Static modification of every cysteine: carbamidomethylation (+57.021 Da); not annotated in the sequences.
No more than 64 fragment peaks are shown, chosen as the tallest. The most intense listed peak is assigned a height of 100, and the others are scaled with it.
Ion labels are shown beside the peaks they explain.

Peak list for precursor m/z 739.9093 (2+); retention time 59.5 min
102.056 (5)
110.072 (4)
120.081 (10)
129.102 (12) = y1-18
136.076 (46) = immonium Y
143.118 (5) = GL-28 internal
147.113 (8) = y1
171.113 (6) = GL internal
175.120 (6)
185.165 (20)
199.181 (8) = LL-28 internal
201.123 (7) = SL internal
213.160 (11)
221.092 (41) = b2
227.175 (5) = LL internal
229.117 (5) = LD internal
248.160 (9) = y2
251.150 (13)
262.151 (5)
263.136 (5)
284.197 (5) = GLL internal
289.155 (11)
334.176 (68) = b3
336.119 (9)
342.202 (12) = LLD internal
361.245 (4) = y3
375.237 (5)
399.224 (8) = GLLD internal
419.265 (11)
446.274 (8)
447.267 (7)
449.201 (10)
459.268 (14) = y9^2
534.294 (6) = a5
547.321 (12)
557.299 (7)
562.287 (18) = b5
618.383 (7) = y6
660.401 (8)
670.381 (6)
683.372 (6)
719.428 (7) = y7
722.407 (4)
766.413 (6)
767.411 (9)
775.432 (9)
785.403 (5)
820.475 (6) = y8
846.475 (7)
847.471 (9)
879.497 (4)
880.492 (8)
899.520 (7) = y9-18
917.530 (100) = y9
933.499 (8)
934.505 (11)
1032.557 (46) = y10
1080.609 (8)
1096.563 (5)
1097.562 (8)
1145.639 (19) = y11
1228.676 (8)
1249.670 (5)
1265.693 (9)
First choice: YGLLDPTTGSLITK - secure, 99%
Elemental formula: C67H111N15O22 | Precursor error: +0.8 ppm | Matched intensity: 61% | Backbone bonds with an ion: 10 of 13 | Protein: Moesin/ezrin/radixin homolog 1 (PSYICH_LOCUS12471, A0A9P0D1A4) | Protein positions: 1654-1667 | Neutral mass: 1477.804 Da | Residues whose order the peaks leave open: Y1-G2, G9-L11

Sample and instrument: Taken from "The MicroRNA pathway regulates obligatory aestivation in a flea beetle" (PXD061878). Sample organism: Psylliodes chrysocephalus. Conditions of this sample: material: whole body, adult females (pool of 4). The digest was prepared with trypsin. MS instrument: Q Exactive | fragmentation: HCD.